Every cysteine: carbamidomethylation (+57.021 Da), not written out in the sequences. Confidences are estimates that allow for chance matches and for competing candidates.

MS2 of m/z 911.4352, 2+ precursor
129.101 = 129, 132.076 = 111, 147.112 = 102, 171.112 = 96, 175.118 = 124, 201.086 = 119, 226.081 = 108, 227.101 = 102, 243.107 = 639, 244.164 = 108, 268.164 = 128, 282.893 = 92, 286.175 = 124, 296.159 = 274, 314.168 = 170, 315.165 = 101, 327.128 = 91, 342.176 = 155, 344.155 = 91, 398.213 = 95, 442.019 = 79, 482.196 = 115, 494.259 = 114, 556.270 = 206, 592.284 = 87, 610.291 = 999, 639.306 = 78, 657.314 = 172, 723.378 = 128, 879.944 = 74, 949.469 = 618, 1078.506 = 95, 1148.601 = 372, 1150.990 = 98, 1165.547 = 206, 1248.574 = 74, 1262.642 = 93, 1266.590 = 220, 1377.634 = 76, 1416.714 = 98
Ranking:
#1 (ac)-ASINQTSEPEIPDNHK | 0.99
Chemical formula: C76H120N22O30
Monoisotopic mass: 1820.8541 Da
Precursor error: +1.0 ppm
Organism: Sparus aurata
Neutral mass: 1820.856 Da
Order taken from the database: A1-S2, N4-Q5, P9-E10, P12-D13, N14-H15
Peak identities:
129.101 y1-H2O
147.112 y1
201.086 b2
227.101 int EP
243.107 int NQ
286.175 a3
296.159 b3-H2O
314.168 b3
315.165 int SIN
327.128 int PDN
344.155 int NQT
398.213 y3
556.270 b5
592.284 y5-H2O
610.291 y5
639.306 b6-H2O
657.314 b6
723.378 y6
949.469 y8
1078.506 y9
1165.547 y10
1248.574 y11-H2O
1266.590 y11
1377.634 y12-NH3

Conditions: Organism: Sparus aurata. Sample details: material: skin mucus; treatment: hypoxia. Enzyme: trypsin. MS used: Q Exactive.